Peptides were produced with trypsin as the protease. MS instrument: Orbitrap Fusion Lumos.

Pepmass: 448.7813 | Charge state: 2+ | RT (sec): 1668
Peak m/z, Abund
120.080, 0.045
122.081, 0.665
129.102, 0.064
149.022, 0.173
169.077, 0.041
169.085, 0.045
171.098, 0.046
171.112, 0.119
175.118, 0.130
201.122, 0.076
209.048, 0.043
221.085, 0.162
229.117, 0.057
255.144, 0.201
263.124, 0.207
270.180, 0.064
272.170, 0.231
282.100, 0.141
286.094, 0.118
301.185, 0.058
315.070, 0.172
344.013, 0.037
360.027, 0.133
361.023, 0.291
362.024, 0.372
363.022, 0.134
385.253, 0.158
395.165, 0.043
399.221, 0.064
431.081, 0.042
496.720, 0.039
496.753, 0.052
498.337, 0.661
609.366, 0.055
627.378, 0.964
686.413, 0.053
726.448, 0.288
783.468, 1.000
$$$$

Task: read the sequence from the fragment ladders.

A precursor at m/z 448.7813 with charge 2+ means a neutral mass of 895.548 Da.

The y ladder begins at 19.018 (water plus a proton) and is read from the C-terminus:
y1 175.118: +156.100 = R
y2 272.170: +97.052 = P
y3 385.253: +113.083 = L/I
y4 498.337: +113.084 = L/I
y5 627.378: +129.041 = E
y6 726.448: +99.070 = V
y7 783.468: +57.020 = G
From the last y ion to the intact peptide (MH+): 113.09 = L/I

b series, read from the N-terminus, starting from a proton (1.007):
b2 171.112: +170.105 = a gap that may be A + V, or G + L/I (this step gives no order)
b3 270.180: +99.068 = V
b4 399.221: +129.041 = E

The matched sequence, LGVELIPR, has a theoretical mass of 895.549 Da. Telling L from I takes more than these masses.

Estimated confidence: 99%
Marked peaks: 175.12 y1+ | 272.17 y2+ | 385.25 y3+ | 498.34 y4+ | 627.38 y5+ | 726.45 y6+ | 783.47 y7+ | 171.11 b2+ | 270.18 b3+ | 399.22 b4+ | 255.14 y2-NH3+ | 609.37 y5-H2O+ | 201.12 internal VE-CO | 229.12 internal VE